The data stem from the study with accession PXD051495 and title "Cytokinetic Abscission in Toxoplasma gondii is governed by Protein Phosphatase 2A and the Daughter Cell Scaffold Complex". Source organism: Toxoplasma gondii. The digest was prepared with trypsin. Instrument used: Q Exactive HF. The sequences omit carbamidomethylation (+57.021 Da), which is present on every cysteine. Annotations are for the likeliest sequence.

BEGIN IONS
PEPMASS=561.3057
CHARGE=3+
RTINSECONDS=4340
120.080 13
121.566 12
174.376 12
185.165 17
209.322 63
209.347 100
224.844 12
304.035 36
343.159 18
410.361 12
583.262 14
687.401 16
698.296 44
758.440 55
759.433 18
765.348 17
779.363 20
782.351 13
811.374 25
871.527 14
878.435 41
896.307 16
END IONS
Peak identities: VEN internal = 343.159; b5 = 583.262; y6 = 687.401; b6 = 698.296; y7 = 758.440; b7 = 811.374; y8 = 871.527
Candidate: PLENEDIIAVENVVK
Est. probability: 90%
Molecular formula: C74H124N18O26
Monoisotopic mass: 1680.8934 Da
Error: +1.1 ppm
Intensity explained: 32%
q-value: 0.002
Protein match: Alanine--tRNA ligase (TGME49_219540, S8EMZ1)